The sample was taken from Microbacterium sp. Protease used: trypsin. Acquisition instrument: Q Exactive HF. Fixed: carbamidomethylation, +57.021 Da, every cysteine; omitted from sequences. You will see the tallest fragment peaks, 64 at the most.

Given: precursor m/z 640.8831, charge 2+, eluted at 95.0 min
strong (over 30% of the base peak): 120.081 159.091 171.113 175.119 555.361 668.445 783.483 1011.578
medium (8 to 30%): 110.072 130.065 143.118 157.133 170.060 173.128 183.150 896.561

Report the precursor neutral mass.
Multiplying (m/z − 1.00728) by 2 gives a neutral mass of 1279.752 Da.

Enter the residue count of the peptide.
The peptide has 12 residues.

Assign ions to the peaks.
143.12 -> a2 | 171.11 -> b2 | 175.12 -> y1 | 555.36 -> y5 | 668.45 -> y6 | 896.56 -> y8 | 1011.58 -> y9

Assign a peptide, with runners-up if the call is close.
{"LGVDLDLPVLAR": "99%"}

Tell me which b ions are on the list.
b2.

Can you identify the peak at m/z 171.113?
The signal at m/z 171.113 corresponds to b2, namely the first 2 residues (LG), charge 1+.

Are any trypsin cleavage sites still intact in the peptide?
It has none.

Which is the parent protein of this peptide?
ROK family transcriptional regulator (PWF71_04870, A0AAJ6AQM3, Microbacterium maritypicum), residues 206 to 217 (not unique: other genes encoding it, 1).